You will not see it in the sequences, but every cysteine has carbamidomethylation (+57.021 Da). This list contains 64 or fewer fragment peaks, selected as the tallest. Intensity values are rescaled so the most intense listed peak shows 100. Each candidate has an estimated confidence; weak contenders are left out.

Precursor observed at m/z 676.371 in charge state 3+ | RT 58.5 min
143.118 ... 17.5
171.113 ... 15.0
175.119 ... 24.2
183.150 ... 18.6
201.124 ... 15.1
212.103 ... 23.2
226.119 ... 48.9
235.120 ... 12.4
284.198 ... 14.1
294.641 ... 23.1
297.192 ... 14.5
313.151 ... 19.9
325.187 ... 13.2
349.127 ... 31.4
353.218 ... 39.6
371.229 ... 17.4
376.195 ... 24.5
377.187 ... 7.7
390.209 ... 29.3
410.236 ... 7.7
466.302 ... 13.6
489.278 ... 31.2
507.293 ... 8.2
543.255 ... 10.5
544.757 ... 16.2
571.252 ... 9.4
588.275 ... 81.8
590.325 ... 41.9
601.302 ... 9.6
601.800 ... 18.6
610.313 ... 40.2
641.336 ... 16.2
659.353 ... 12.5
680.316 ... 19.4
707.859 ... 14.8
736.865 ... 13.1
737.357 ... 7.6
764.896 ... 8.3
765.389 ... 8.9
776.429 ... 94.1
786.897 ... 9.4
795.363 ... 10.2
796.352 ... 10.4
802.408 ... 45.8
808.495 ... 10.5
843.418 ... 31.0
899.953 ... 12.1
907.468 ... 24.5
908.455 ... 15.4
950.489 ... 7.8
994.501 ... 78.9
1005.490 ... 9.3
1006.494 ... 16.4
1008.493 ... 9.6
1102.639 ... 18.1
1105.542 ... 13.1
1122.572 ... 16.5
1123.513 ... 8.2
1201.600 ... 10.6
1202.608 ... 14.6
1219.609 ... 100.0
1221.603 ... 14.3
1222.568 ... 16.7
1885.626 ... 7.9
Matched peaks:
mz,ion
175.119,y1 +R
390.209,y3 +TN
489.278,y4 +V
590.325,y5 +T
776.429,y7 +VS
907.468,y8 +M
994.501,y9 +S
1219.609,y11 +PQ
610.313,y11²⁺
171.113,b2 +GL
284.198,b3 +I
371.229,b4 +S
808.495,b9
659.353,y6-H2O
1105.542,y10-NH3
1201.600,y11-H2O
601.302,y11-H2O²⁺
601.800,y11-NH3²⁺
353.218,b4-H2O
466.302,b5-H2O
1102.639,b12-H2O
143.118,a2
201.124,int. IS
212.103,int. GGP
226.119,int. PQ
313.151,int. PQS
325.187,int. LGGP
1202.608,y11-H2O iso1
Peptide matches:
1. GLISLGGPLPQSMVSTVTNR | very strong
Elemental formula: C87H151N25O28S
Calculated monoisotopic mass: 2026.0881 Da
Source protein: LCCL domain-containing protein (FUG_LOCUS421389, A0A4E9E3X9)
Location: 861-880
Taxon: Gibberella zeae
Measured neutral mass: 2026.091 Da

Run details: Species sampled: Fusarium graminearum. Conditions of this sample: extract: stress granule-enriched fraction. Protease: trypsin. MS/MS acquired on Q Exactive.